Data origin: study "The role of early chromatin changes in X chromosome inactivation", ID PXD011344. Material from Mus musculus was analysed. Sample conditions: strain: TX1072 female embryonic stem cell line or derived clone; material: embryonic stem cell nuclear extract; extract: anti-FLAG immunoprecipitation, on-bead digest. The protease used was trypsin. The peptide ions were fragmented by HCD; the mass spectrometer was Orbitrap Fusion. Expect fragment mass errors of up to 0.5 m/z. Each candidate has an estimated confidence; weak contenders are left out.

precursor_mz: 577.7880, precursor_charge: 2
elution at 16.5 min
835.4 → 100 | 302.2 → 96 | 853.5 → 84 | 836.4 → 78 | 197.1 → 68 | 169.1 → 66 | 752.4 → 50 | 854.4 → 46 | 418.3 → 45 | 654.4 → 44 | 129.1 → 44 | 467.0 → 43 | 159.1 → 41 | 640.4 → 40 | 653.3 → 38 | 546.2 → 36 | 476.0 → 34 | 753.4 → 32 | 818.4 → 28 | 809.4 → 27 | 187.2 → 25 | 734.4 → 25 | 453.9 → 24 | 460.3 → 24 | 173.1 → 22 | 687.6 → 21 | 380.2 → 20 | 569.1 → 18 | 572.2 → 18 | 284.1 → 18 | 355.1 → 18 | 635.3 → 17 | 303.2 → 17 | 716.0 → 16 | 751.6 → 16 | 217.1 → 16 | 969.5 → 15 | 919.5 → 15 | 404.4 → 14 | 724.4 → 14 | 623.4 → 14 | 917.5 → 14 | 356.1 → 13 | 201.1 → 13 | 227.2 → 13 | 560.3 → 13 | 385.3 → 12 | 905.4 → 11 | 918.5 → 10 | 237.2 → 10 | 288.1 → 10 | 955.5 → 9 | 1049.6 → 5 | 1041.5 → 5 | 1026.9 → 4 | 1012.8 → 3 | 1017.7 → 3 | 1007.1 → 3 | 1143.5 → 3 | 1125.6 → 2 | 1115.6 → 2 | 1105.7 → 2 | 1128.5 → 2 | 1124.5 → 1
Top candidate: ELHSGEVTPVS
Est. probability: 0.99
Modifications: none
Calculated monoisotopic mass: 1153.5615 Da
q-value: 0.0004
Precursor neutral mass: 1153.561 Da
Order not shown by the fragments: E1-H3, S4-E6
Peak labels: y2-H2O 187.2 | y3-H2O 284.1 | y3 302.2 | b3 380.2 | y4-H2O 385.3 | b9^2 476.0 | precursor-H2O^2 569.1 | b6-H2O 635.3 | b6 653.3 | a7 724.4 | b7-H2O 734.4 | b7 752.4 | b8-H2O 835.4 | b8 853.5 | b8+i 854.4 | b10 1049.6